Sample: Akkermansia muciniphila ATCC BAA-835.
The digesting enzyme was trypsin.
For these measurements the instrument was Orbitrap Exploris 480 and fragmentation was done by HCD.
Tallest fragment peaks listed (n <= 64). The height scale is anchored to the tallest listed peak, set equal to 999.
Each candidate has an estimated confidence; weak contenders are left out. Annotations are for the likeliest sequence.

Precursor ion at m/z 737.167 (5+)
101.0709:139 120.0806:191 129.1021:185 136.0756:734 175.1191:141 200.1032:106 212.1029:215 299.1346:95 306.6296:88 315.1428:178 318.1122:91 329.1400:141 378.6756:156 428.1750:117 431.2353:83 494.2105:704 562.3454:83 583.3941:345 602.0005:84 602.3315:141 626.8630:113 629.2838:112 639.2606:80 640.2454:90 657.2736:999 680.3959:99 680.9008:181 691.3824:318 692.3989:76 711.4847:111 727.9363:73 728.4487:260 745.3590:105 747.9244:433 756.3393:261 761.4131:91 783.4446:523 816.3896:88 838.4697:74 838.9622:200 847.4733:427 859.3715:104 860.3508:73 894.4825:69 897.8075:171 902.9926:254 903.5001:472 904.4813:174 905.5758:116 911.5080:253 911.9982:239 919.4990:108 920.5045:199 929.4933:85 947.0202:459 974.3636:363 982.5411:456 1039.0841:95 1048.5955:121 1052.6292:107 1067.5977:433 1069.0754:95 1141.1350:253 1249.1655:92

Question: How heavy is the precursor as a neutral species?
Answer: In daltons, 3680.799, from (m/z − 1.00728) × 5.

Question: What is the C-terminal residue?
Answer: Arginine, symbol R.

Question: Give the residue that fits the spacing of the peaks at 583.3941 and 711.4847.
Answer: Gap: 128.0906 | Match: lysine (K) | Residue mass: 128.0950

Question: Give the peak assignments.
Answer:
y1 +R	175.12
y5	583.39
y6 +K	711.48
y8 +GH	905.58
y9 +F	1052.63
y10++ +A	562.35
y11++ +E	626.86
y12++ +E	691.38
y13++ +L	747.92
y14++ +A	783.44
y15++ +Q	847.47
y16++ +Q	911.51
y17++ +A	947.02
y18++ +A	982.54
y19++ +L	1039.08
y20++ +G	1067.60
y21++ +F	1141.14
y23++ +SE	1249.17
b6	494.21
b7 +Y	657.27
b7++	329.14
b8 +V	756.34
b8++	378.68
y15-H2O++	838.47
y15-NH3++	838.96
y16-NH3++	902.99
b7-H2O	639.26
b7-NH3	640.25
a7	629.28
AQ internal	200.10
PN internal	212.10
PNS internal	299.13
VCD internal	318.11
PNSE internal	428.18
immonium Q	101.07
immonium F	120.08
immonium Y	136.08
y16-NH3++ iso1	903.50

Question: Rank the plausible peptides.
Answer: GHGGNAYVCDPNSEFGLAAQQALEEAFGHKPVLVR 99%

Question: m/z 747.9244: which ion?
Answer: The peak at m/z 747.9244 is the ion y13++, which here means the last 13 residues (LEEAFGHKPVLVR), charge 2+.